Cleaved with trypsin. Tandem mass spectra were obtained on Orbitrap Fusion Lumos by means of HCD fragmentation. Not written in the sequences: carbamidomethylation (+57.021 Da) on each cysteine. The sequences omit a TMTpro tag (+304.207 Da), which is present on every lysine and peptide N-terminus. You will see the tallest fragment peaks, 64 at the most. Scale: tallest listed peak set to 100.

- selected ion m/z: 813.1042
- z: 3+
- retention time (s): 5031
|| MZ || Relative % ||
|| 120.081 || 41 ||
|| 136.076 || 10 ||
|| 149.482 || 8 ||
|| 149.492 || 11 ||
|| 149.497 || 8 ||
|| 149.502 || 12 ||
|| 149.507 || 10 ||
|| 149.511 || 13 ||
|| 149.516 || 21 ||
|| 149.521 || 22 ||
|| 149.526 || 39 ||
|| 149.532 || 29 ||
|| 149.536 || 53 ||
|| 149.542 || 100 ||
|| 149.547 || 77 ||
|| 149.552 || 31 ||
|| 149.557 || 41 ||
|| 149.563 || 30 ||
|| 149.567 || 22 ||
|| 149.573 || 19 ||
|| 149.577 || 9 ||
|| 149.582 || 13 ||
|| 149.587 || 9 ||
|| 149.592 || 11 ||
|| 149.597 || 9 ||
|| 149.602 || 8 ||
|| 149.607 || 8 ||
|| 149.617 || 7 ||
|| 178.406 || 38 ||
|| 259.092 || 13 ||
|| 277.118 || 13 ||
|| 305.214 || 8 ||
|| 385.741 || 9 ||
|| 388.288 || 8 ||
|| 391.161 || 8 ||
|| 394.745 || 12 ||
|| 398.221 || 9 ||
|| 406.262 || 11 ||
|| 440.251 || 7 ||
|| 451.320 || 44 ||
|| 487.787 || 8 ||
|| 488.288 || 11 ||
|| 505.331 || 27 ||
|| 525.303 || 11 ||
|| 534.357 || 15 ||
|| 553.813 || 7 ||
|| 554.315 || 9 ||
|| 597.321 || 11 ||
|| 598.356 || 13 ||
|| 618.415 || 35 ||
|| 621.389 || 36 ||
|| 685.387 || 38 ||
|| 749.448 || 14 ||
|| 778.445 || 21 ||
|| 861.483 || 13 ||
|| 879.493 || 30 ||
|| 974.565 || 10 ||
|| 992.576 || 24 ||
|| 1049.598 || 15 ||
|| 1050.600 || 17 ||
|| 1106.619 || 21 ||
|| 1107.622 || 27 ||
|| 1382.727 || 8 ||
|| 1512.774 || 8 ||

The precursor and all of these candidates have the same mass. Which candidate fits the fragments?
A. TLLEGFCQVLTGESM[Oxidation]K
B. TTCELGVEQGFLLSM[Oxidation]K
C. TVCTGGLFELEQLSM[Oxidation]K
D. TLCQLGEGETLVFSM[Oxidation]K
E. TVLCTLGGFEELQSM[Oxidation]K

E, namely TVLCTLGGFEELQSM[Oxidation]K.

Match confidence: 99%
Fragment ions: 451.32 y1+; 120.08 imm F; 685.39 y3+; 621.39 y3-CH4SO+; 618.42 b3+; 879.49 b5+; 505.33 b2+; 1107.62 b8+ isotope; 992.58 b6+; 1106.62 b8+; 778.45 b4+; 1050.60 b7+ isotope; 534.36 y2-CH4SO+; 1049.60 b7+; 749.45 y4-CH4SO+; 861.48 b5-H2O+; 598.36 y2+; 406.26 b1+; 974.57 b6-H2O+; 398.22 y4-H2O++; 1382.73 b10+; 391.16 internal-GGFE; 305.21 intact tag